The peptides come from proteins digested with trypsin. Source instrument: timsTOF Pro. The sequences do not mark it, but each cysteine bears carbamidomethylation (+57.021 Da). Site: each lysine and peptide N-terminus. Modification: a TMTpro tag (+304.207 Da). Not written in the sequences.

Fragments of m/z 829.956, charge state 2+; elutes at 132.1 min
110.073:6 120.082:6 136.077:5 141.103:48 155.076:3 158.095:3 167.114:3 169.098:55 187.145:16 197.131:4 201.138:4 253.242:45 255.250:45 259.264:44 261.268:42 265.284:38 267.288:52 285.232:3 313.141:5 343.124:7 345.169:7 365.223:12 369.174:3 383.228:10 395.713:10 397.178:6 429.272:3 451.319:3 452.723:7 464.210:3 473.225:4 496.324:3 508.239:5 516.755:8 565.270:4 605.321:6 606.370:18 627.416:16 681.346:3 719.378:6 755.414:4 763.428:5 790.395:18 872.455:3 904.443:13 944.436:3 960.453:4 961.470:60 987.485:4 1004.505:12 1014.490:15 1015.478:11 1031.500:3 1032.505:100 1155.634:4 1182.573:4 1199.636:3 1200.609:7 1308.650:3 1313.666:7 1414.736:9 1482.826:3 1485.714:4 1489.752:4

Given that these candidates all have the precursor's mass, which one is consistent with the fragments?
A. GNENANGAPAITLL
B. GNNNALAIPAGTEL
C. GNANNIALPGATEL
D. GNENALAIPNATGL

A fits best. The b and y ion matches total 10 for A, 0 for B, 0 for C and 3 for D.

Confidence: very strong
Ions assigned: 383.23: int. PAIT, 605.32: b3, 627.42: y6, 719.38: b4, 790.40: b5, 904.44: b6, 944.44: b7-NH3, 961.47: b7, 1004.51: a8, 1014.49: b8-H2O, 1015.48: b8-NH3, 1032.51: b8, 1182.57: b10-H2O, 1200.61: b10, 1313.67: b11, 1414.74: b12